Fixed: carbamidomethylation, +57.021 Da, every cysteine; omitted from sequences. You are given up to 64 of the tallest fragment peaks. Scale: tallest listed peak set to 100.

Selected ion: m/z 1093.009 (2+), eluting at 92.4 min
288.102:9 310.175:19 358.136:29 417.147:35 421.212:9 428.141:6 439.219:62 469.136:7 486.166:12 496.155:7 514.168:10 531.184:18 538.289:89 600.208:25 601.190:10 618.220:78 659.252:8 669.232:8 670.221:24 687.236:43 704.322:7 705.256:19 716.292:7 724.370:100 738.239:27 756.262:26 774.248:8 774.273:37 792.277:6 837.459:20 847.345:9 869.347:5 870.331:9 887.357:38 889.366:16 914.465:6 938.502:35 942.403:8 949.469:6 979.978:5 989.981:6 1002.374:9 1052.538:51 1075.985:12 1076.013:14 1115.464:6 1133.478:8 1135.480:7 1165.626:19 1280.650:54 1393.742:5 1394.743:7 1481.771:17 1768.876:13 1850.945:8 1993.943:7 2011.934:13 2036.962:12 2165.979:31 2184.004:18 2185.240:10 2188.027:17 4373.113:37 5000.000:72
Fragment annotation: y_2 310.18, y_3 439.22, y_4 538.29, y_5 724.37, y_6 837.46, y_7 938.50, y_8 1052.54, y_9 1165.63, y_10 1280.65, y_11 1393.74, y_15 1768.88, y_16 2+ 949.47, y_17 2011.93, b_2 288.10, b_3 417.15, b_4 531.18, b_5 618.22, b_6 705.26, b_7 792.28, b_10 1133.48, y_3-H2O 421.21, y_17-H2O 1993.94, b_4-NH3 514.17, b_5-H2O 600.21, b_5-NH3 601.19, b_6-H2O 687.24, b_7-H2O 774.27, b_8-H2O 887.36, b_9-H2O 1002.37, b_10-H2O 1115.46, internal-NEN 358.14, y_11 iso1 1394.74
Candidates, best first:
- (+42.01)-MNENSSSIDLNTLWVEYK, probability 99%
Chemical formula: C95H145N23O34S | Calculated monoisotopic mass: 2184.0045 Da | Matched intensity: 66% | Bond coverage: 16 of 17 | Neutral mass: 2184.003 Da | Stretches of unproven order: Y17-K18

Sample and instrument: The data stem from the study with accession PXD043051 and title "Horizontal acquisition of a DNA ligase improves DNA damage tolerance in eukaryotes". Species of origin: Adineta vaga. Experimental condition: material: whole animal soluble protein extract. Cleavage enzyme: trypsin. Recorded on timsTOF Pro.